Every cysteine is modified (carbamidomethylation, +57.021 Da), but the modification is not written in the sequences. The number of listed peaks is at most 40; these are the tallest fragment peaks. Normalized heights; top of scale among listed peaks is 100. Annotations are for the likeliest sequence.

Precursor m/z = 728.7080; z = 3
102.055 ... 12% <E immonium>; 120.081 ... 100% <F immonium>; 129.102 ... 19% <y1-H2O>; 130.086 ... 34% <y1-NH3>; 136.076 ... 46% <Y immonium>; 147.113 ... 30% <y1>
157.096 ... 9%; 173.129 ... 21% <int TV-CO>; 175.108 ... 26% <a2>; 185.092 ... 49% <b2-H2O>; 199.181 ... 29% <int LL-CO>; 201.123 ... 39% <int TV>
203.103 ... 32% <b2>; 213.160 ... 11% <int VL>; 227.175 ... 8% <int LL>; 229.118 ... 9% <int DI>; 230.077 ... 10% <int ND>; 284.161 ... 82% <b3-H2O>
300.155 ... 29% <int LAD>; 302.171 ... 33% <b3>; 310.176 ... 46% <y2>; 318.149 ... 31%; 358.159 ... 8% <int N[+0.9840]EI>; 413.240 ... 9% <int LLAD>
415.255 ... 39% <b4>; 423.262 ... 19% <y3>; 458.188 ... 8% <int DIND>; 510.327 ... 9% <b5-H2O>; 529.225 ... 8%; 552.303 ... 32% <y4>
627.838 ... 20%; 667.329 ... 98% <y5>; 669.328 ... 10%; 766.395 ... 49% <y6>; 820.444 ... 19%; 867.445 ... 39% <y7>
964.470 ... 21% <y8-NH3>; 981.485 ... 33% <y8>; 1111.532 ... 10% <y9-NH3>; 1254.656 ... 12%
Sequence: TTVLLADINDFNTVN[+0.9840]EIYK (very strong)
Modifications: deamidation on N15
Monoisotopic mass: 2183.0998 Da
Bonds covered: 11 of 18

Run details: Species of origin: Homo sapiens. Conditions of this sample: method: Q Exactive, LC-MS/MS. The proteins underwent trypsin digestion. Ions fragmented via HCD.